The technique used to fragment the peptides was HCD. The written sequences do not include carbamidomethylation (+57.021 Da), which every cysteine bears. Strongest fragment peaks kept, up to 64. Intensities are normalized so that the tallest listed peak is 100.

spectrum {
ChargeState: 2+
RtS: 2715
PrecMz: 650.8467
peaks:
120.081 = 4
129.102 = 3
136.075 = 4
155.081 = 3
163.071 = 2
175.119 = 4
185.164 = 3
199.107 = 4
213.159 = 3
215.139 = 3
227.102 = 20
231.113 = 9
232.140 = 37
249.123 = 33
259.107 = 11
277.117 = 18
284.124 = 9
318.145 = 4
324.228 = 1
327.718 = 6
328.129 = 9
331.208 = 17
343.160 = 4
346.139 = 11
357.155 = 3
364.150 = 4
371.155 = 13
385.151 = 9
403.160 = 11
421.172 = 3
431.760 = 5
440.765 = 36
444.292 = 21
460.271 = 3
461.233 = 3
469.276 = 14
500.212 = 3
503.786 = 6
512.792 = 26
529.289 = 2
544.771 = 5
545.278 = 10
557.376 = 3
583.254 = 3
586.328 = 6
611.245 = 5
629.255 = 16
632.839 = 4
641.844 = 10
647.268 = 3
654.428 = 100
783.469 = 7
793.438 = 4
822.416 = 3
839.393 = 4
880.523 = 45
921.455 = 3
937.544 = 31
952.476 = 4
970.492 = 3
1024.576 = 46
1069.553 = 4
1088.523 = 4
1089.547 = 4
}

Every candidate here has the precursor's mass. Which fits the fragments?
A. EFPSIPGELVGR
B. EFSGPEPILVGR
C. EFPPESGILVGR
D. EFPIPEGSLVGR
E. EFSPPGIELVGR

B
b and y ions matched in the spectrum: 10 for A, 21 for B, 11 for C, 10 for D and 13 for E.

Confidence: 99%
Interpreted peaks: 120.08 -> imm(F); 155.08 -> internal GP; 175.12 -> y1+; 185.16 -> internal LV-CO; 199.11 -> internal PE-CO; 213.16 -> internal LV; 227.10 -> internal PE; 232.14 -> y2+; 249.12 -> a2+; 259.11 -> b2-H2O+; 277.12 -> b2+; 284.12 -> internal GPE; 324.23 -> internal PIL; 327.72 -> y6++; 331.21 -> y3+; 346.14 -> b3-H2O+; 364.15 -> b3+; 371.16 -> internal SGPE; 403.16 -> b4-H2O+; 421.17 -> b4+; 431.76 -> y8-H2O++; 440.77 -> y8++; 444.29 -> y4+; 460.27 -> y9-H2O++; 469.28 -> y9++; 500.21 -> b5-H2O+; 503.79 -> y10-H2O++; 512.79 -> y10++; 557.38 -> y5+; 586.33 -> y11++; 629.26 -> b6-H2O+; 641.84 -> parent-H2O++; 647.27 -> b6+; 654.43 -> y6+; 783.47 -> y7+; 839.39 -> b8-H2O+; 880.52 -> y8+; 937.54 -> y9+; 952.48 -> b9-H2O+; 970.49 -> b9+; 1024.58 -> y10+; 1069.55 -> b10+